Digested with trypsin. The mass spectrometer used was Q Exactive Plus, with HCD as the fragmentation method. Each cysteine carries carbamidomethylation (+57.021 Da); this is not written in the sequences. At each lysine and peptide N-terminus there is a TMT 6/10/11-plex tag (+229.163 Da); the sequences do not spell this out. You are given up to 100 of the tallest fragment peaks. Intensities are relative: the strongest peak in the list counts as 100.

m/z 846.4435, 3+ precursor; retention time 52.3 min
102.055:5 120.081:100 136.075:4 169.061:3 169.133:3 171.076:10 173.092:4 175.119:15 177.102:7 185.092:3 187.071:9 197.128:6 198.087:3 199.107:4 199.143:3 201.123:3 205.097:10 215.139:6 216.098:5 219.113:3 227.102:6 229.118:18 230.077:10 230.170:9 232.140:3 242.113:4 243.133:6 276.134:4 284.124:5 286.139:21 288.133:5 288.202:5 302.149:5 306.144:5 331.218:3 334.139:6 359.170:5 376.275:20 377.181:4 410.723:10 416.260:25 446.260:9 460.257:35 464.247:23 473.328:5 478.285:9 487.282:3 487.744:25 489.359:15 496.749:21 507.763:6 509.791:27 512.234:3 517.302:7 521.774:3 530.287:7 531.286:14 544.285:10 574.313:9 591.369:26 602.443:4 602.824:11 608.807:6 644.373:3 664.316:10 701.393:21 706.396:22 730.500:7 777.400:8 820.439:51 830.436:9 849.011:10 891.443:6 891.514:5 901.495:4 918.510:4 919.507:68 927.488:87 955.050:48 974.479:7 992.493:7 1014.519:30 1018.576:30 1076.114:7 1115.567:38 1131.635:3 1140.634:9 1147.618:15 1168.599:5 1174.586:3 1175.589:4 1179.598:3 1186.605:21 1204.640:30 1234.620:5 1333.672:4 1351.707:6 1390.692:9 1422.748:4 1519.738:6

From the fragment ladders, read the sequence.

For precursor m/z 846.4435 and charge 3+: neutral mass 2536.309 Da.

Here is the y series, read from the C-terminus and starting from water plus a proton (19.018):
y1 175.119: +156.101 = R
y2 288.202: +113.083 = L/I
y3 416.260: +128.058 = Q
y4 531.286: +115.026 = D
y5 644.373: +113.087 = L/I
y6 701.393: +57.020 = G
y7 830.436: +129.043 = E
y8 927.488: +97.052 = P
y9 1014.519: +87.031 = S
y10 1115.567: +101.048 = T
y11 1186.605: +71.038 = A
y12 1333.672: +147.067 = F
y13 1390.692: +57.020 = G
y14 1519.738: +129.046 = E
Step from the final y ion to the whole peptide (MH+): 1017.58 = an open gap

b ions in order from the N-terminus, measured from a proton (1.007):
b1 331.218: +330.211 = T with the terminal +229.16
b2 478.285: +147.067 = F
b3 591.369: +113.084 = L/I
b4 706.396: +115.027 = perhaps D
b5 820.439: +114.043 = N
b6 919.507: +99.068 = V
b7 1018.576: +99.069 = V
b8 1147.618: +129.042 = E
b9 1204.640: +57.022 = G
b10 1351.707: +147.067 = F
b11 1422.748: +71.041 = A

From these steps alone: TFL<gap 115.027>NVVEGFATSPEGLDQLR. Leu and Ile weigh the same, so both are written L.

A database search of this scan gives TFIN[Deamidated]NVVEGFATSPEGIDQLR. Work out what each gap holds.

The gap of 115.027 is N[Deamidated], calculated 115.027.
Total: 2536.301 Da calculated, 2536.309 Da from the precursor.

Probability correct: 0.98
Fragment matches:
175.119,y1
288.202,y2
416.260,y3
531.286,y4
644.373,y5
701.393,y6
830.436,y7
927.488,y8
464.247,y8^2
1014.519,y9
507.763,y9^2
1115.567,y10
1186.605,y11
1333.672,y12
1390.692,y13
1519.738,y14
331.218,b1
478.285,b2
591.369,b3
706.396,b4
820.439,b5
919.507,b6
1018.576,b7
1147.618,b8
1204.640,b9
1351.707,b10
1422.748,b11
1168.599,y11-18
901.495,b6-18
891.514,a6
169.061,EG-18 internal
173.092,AT internal
177.102,GF-28 internal
185.092,SP internal
187.071,EG internal
199.107,PE-28 internal
199.143,VV internal
201.123,IN[Deamidated]-28 internal
205.097,GF internal
219.113,FA internal
227.102,PE internal
229.118,IN[Deamidated] internal
230.077,N[Deamidated]N internal
276.134,GFA internal
284.124,PEG internal
286.139,VEG internal
334.139,EGF internal
377.181,GFAT internal
512.234,PEGID internal
102.055,imm(E)
120.081,imm(F)
230.170,tag ion